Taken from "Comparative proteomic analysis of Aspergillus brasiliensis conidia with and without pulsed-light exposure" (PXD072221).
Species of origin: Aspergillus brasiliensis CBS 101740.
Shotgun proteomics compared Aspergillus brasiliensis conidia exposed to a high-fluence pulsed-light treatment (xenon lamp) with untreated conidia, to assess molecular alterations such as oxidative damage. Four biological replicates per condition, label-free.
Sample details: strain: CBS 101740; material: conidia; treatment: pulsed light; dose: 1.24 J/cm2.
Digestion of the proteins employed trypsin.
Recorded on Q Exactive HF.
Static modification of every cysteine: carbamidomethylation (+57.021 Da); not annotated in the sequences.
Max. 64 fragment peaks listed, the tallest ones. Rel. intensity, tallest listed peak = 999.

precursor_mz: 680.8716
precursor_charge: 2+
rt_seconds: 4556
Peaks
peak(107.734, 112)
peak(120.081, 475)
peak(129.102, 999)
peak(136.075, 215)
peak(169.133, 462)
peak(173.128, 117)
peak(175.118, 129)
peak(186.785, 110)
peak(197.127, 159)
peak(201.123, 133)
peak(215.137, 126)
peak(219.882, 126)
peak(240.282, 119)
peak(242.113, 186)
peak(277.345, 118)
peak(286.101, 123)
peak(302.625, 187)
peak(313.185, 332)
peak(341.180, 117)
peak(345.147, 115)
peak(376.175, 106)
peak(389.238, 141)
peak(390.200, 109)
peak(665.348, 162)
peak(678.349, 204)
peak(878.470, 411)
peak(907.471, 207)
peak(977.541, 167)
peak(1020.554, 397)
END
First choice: SGPVIELFEIEK 90%
Molecular formula: C63H101N13O20 | Theoretical neutral mass: 1359.7286 Da | Precursor mass error: +0.0 ppm | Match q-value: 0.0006 | Protein: NAD-specific glutamate dehydrogenase (ASPBRDRAFT_51188, A0A1L9UUL6) | Residues: 290-301 | Observed mass: 1359.729 Da | Stretches of unproven order: S1-P3, E6-L7, F8-E9, I10-K12
Ions assigned: 120.08 (immonium F); 129.10 (y1-H2O); 242.11 (b3); 313.19 (a4); 341.18 (b4); 389.24 (y3); 390.20 (int(ELF)); 665.35 (y5); 907.47 (y7); 1020.55 (y8)